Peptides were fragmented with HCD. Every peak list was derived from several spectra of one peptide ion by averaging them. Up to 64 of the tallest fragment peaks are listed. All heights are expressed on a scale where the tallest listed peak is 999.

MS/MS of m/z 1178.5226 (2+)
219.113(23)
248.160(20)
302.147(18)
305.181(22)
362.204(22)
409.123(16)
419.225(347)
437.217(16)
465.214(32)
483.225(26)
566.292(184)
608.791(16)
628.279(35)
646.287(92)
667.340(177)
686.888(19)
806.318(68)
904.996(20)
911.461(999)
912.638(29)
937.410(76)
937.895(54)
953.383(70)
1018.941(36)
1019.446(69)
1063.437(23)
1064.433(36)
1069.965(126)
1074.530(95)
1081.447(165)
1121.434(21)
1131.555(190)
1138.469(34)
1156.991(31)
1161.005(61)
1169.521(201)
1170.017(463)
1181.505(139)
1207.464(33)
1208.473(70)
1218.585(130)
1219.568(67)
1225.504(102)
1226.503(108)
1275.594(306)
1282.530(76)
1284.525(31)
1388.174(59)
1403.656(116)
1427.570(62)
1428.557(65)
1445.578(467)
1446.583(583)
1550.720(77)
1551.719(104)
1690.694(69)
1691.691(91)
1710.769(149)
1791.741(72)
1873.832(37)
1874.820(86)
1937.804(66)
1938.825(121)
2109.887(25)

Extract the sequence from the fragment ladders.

Precursor (2+) at m/z 1178.5226: neutral mass 2355.031 Da.

y-ion ladder, read starting at the C-terminus, from H2O plus a proton (19.018):
y2 248.160: +229.142 = a gap, perhaps K + T
y3 305.181: +57.021 = G
y4 362.204: +57.023 = G
y5 419.225: +57.021 = G
y6 566.292: +147.067 = F
y7 667.340: +101.048 = T
y9 911.461: +244.121 = a gap, perhaps F + P, or L/I + M
y10 1074.530: +163.069 = Y
y11 1131.555: +57.025 = G
y12 1218.585: +87.030 = S
y13 1275.594: +57.009 = G
y14 1403.656: +128.062 = Q
y15 1550.720: +147.064 = F
y(n) 1710.769: +160.049 = a gap, perhaps C + G
y(n) 1873.832: +163.063 = Y
The gap from the last y ion to the whole peptide (MH+) is 482.21, which corresponds to an unassigned stretch

b series, N-terminal residue first, counted from a proton (1.007):
b2 219.113: +218.106 = a gap, perhaps A + F
b4 483.225: +264.112 = a gap, perhaps T + Y
b5 646.287: +163.062 = Y
b(n) 806.318: +160.031 = a gap, perhaps C + G
b(n) 953.383: +147.065 = F
b(n) 1081.447: +128.064 = Q
b(n) 1138.469: +57.022 = G
b(n) 1225.504: +87.035 = S
b(n) 1282.530: +57.026 = G
b(n) 1445.578: +163.048 = Y
b(n) 1937.804: +492.226 = an unassigned stretch

That gives (218.106 Da)(264.112 Da)Y(160.031 Da)FQGSGY(244.121 Da)TFGGG(229.142 Da); these steps do not settle the rest.

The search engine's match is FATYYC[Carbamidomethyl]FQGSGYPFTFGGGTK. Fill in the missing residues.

FA weighs 218.106, for the gap of 218.106.
TY weighs 264.111, for the gap of 264.112.
C[Carbamidomethyl] weighs 160.031, for the gap of 160.031.
PF weighs 244.121, for the gap of 244.121.
TK weighs 229.143, for the gap of 229.142.
Whole peptide: calculated 2355.031 Da, measured 2355.031.

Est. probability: 99%
Ion assignments:
y2	248.160
y3	305.181
y4	362.204
y5	419.225
y6	566.292
y7	667.340
y9	911.461
y10	1074.530
y11	1131.555
y12	1218.585
y13	1275.594
y14	1403.656
y15	1550.720
y16	1710.769
y17	1873.832
y17^2+	937.410
y18^2+	1018.941
b2	219.113
b4	483.225
b5	646.287
b6	806.318
b7	953.383
b8	1081.447
b9	1138.469
b10	1225.504
b11	1282.530
b12	1445.578
b16	1937.804
b3-H2O	302.147
b4-H2O	465.214
b5-H2O	628.279
b8-H2O	1063.437
b8-NH3	1064.433
b9-NH3	1121.434
b10-NH3	1208.473
b12-H2O	1427.570
b12-NH3	1428.557
p-H2O^2+	1169.521
p-NH3^2+	1170.017
y18^2+ isotope	1019.446
b10 isotope	1226.503
b12 isotope	1446.583
y15 isotope	1551.719
b16 isotope	1938.825